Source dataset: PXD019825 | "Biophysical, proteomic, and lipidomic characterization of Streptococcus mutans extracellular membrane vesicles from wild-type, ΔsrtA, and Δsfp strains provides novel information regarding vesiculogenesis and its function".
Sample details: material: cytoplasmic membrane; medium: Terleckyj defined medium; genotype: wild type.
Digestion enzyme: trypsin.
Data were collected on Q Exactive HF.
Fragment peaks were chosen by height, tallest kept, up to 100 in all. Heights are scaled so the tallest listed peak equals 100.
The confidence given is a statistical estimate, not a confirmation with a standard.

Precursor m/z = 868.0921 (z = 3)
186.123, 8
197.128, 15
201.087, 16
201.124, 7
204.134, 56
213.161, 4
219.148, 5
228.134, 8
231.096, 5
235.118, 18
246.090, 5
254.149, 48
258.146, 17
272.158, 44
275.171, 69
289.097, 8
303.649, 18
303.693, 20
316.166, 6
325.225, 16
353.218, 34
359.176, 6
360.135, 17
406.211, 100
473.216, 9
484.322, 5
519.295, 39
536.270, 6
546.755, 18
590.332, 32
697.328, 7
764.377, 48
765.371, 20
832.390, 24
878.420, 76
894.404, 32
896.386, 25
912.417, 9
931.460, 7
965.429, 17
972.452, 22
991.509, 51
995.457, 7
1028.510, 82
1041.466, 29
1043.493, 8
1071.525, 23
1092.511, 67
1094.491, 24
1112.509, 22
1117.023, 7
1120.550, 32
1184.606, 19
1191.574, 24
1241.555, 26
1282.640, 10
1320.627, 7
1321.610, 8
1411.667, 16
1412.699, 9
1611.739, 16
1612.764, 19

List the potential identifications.
GITVFPHVGGSTEEAELNC[Propionamide]AIMAGK (confidence 90%)

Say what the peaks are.
y(2) +GK 204.13, y(3) +A 275.17, y(4) +M 406.21, y(5) +I 519.30, y(6) +A 590.33, y(7) +C[Propionamide] 764.38, y(8) +N 878.42, y(9) +L 991.51, y(10) +E 1120.55, y(11) +A 1191.57, y(12) +E 1320.63, b(3) +GIT 272.16, b(13) 1282.64, y(2)-18 186.12, y(3)-17 258.15, b(3)-18 254.15, b(4)-18 353.22, internal-EA 201.09, internal-TV 201.12, internal-LN 228.13, internal-TE 231.10, internal-PH 235.12, internal-C[Propionamide]A 246.09, internal-NC[Propionamide] 289.10, internal-AIM 316.17, internal-C[Propionamide]AI 359.18, internal-NC[Propionamide]A 360.14, internal-LNC[Propionamide]A 473.22

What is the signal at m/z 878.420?
mz=878.420; ion=y(8); description=the last 8 residues (NCAIMAGK), charge 1+

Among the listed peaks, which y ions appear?
y2, y3, y4, y5, y6, y7, y8, y9, y10, y11 and y12.

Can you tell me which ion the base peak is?
m/z 406.211: y(4), the last 4 residues (MAGK), charge 1+.

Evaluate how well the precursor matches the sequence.
m/z (calc) = 868.0928; error = -0.9 ppm.